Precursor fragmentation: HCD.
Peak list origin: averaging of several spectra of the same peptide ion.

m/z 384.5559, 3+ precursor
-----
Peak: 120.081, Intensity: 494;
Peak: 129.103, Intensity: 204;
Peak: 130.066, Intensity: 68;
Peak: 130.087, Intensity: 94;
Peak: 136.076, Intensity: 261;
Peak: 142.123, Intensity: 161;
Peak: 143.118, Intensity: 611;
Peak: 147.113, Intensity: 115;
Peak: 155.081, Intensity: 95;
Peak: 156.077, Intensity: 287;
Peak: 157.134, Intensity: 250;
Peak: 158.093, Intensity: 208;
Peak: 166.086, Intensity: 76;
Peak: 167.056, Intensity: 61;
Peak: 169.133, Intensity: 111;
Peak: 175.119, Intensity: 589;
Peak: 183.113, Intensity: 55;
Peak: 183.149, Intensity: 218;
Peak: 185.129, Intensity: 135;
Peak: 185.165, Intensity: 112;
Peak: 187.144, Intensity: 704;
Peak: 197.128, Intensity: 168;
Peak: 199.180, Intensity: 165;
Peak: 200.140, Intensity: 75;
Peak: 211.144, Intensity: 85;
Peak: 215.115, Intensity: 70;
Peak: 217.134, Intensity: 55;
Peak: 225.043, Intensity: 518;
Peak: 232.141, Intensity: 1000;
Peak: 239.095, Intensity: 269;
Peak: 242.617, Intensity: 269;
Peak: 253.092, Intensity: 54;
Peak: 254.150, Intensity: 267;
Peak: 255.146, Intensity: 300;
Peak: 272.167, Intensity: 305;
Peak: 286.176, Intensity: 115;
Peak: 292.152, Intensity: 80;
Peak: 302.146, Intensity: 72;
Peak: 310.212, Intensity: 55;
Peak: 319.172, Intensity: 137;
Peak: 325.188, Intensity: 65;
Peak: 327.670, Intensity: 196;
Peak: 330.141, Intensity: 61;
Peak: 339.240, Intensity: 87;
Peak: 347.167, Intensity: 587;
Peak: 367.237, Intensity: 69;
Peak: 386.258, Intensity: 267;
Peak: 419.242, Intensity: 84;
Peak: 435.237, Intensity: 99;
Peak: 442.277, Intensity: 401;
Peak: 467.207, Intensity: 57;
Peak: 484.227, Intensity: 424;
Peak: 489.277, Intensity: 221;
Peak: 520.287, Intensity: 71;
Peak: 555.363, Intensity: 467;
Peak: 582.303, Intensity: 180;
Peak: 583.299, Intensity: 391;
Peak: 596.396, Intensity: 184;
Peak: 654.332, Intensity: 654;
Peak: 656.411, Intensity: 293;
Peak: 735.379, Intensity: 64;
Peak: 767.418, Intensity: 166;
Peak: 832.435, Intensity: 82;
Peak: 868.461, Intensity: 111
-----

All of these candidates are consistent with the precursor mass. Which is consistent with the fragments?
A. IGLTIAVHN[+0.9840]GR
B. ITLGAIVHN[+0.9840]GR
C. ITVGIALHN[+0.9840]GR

A
Matched b and y ions stand at 12 for A, 9 for B and 7 for C.

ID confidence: almost certain, 99%
Matched peaks: [(143.12, "a2+"), (157.13, "internal IA-CO"), (158.09, "y1-NH3+"), (175.12, "y1+"), (185.13, "internal IA"), (215.12, "y2-NH3+"), (232.14, "y2+"), (242.62, "y4++"), (253.09, "internal HN[+0.9840]"), (286.18, "internal TIA"), (292.15, "y5++"), (327.67, "y6++"), (330.14, "y3-NH3+"), (347.17, "y3+"), (367.24, "b4-H2O+"), (484.23, "y4+"), (489.28, "b10++"), (583.30, "y5+"), (654.33, "y6+"), (767.42, "y7+"), (868.46, "y8+")]